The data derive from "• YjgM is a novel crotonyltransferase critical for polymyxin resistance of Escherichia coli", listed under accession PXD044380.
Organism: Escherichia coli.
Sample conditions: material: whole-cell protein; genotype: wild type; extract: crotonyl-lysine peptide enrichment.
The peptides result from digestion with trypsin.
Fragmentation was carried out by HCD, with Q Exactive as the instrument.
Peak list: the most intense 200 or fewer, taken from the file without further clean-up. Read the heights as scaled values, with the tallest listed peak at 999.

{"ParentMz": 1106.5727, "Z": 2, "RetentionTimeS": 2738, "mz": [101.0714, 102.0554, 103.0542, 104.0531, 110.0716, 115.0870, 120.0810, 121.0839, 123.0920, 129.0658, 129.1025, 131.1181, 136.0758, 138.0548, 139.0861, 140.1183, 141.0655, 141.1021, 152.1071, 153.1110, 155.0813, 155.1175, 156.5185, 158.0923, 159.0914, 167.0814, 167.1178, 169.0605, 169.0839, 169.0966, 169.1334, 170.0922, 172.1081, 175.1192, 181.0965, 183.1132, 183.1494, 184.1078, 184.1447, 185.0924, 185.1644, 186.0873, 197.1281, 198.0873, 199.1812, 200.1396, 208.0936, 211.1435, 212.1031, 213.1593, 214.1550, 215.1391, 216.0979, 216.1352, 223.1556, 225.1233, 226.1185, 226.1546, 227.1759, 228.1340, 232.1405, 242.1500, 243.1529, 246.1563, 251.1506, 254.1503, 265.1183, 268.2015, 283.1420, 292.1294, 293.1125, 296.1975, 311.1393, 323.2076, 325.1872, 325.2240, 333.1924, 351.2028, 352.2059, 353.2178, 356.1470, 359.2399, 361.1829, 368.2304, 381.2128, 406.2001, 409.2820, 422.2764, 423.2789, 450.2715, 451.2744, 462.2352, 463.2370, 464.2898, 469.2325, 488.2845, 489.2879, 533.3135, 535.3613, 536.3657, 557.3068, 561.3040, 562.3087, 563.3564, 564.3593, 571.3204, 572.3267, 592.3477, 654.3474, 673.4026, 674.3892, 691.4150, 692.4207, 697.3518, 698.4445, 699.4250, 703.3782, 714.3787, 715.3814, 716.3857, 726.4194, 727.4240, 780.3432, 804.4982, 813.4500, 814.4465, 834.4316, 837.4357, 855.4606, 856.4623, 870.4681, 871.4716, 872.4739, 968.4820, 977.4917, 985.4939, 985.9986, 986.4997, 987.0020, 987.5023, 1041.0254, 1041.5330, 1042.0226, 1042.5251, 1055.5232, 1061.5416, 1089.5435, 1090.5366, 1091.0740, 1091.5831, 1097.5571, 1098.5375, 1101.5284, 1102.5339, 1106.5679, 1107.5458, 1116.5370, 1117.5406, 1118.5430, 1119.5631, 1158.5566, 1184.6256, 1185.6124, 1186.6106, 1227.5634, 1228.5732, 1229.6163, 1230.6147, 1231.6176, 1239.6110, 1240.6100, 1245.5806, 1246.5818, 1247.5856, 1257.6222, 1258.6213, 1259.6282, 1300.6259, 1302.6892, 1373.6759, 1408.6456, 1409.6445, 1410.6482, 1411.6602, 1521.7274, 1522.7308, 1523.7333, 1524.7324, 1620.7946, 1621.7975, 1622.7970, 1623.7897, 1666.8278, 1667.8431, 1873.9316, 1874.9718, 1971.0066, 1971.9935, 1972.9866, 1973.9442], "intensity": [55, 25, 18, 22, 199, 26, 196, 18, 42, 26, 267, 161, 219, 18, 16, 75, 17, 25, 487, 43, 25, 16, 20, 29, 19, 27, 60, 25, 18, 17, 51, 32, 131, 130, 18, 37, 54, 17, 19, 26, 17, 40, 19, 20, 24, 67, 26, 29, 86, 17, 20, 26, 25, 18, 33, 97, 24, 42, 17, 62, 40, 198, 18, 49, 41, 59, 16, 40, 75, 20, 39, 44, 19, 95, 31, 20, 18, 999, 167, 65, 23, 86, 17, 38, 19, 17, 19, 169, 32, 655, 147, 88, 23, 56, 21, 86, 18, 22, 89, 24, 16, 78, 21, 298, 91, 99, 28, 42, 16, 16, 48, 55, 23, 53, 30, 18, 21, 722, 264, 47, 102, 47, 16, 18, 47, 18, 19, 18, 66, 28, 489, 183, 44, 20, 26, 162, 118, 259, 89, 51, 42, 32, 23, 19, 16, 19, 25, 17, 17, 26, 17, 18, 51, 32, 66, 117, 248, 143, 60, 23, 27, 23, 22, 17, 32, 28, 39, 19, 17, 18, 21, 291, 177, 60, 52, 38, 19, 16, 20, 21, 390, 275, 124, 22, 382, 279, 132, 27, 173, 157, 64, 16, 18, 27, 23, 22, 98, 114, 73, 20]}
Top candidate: IQPGK[Crotonyl]VLYEMDGVPEELAR
Confidence in the match: high, 90%
Other contenders: none close
Mods: crotonylation on K5; Molecular formula: C99H158N24O31S; Calculated mass: 2211.1246 Da; Intensity explained: 63%; Bonds covered: 15 of 18; Source protein: Large ribosomal subunit protein uL16 (rplP, P0ADY9); Protein positions: 96-114; Protein's organism: Escherichia coli
Fragment ions: 175.12 y1 +R, 246.16 y2 +A, 359.24 y3 +L, 488.28 y4 +E, 714.38 y6 +PE, 813.45 y7 +V, 870.47 y8 +G, 985.49 y9 +D, 1116.54 y10 +M, 1245.58 y11 +E, 1408.65 y12 +Y, 1521.73 y13 +L, 1620.79 y14 +V, 1873.93 y16 +GK[Crotonyl], 1971.01 y17 +P, 242.15 b2 +IQ, 592.35 b5 +PGK[Crotonyl], 691.42 b6 +V, 804.50 b7 +L, 158.09 y1-NH3, 697.35 y6-NH3, 1227.56 y11-H2O, 977.49 y17-NH3²⁺, 1041.03 y18-H2O²⁺, 225.12 b2-NH3, 673.40 b6-H2O, 674.39 b6-NH3, 214.16 a2, 1097.56 parent-H2O²⁺, 1106.57 parent²⁺, 254.15 internal-GVP, 283.14 internal-QPG, 351.20 internal-PGK[Crotonyl], 353.22 internal-GK[Crotonyl]V, 356.15 internal-PEE, 406.20 internal-LYE, 409.28 internal-K[Crotonyl]VL, 450.27 internal-PGK[Crotonyl]V, 469.23 internal-PEEL, 563.36 internal-PGK[Crotonyl]VL, 726.42 internal-PGK[Crotonyl]VLY, 101.07 imm(Q), 102.06 imm(E), 104.05 imm(M), 136.08 imm(Y), 243.15 b2 isotope, 352.21 internal-PGK[Crotonyl] isotope, 451.27 internal-PGK[Crotonyl]V isotope, 489.29 y4 isotope, 564.36 internal-PGK[Crotonyl]VL isotope, 692.42 b6 isotope, 715.38 y6 isotope, 716.39 y6 2nd isotope, 727.42 internal-PGK[Crotonyl]VLY isotope, 814.45 y7 isotope, 871.47 y8 isotope, 872.47 y8 2nd isotope, 1041.53 y18-H2O²⁺ isotope, 1117.54 y10 isotope, 1118.54 y10 2nd isotope, 1228.57 y11-H2O isotope, 1246.58 y11 isotope, 1247.59 y11 2nd isotope, 1409.64 y12 isotope, 1410.65 y12 2nd isotope, 1411.66 y12 3rd isotope, 1522.73 y13 isotope, 1523.73 y13 2nd isotope, 1524.73 y13 3rd isotope, 1621.80 y14 isotope, 1622.80 y14 2nd isotope, 1623.79 y14 3rd isotope, 1971.99 y17 isotope, 1972.99 y17 2nd isotope